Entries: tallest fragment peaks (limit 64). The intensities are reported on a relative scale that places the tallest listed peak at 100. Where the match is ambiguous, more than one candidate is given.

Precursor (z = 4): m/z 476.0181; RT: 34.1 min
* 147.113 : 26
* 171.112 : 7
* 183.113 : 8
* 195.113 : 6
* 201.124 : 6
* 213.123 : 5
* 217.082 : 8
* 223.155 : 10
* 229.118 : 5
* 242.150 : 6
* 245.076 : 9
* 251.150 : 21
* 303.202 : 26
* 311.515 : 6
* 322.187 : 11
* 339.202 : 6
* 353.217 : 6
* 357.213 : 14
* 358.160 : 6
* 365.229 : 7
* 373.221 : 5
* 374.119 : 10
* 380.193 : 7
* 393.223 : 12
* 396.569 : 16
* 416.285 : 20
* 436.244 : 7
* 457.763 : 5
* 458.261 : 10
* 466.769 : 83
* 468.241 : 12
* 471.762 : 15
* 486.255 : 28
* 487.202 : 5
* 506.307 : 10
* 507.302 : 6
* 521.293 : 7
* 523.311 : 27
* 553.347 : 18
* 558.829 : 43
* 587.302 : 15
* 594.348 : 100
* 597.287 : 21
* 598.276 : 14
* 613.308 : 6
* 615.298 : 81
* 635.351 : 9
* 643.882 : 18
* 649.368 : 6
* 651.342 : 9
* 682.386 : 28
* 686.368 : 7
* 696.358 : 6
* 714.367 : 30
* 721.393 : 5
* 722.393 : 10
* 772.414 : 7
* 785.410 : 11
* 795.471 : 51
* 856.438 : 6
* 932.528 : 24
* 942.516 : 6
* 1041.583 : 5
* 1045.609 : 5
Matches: unknown
Neutral mass: 1900.043 Da

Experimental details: Experimental condition: material: salivary glands (mature females); extract: soluble protein, trypsin digest. Digestion: trypsin. Instrument: Q Exactive Plus.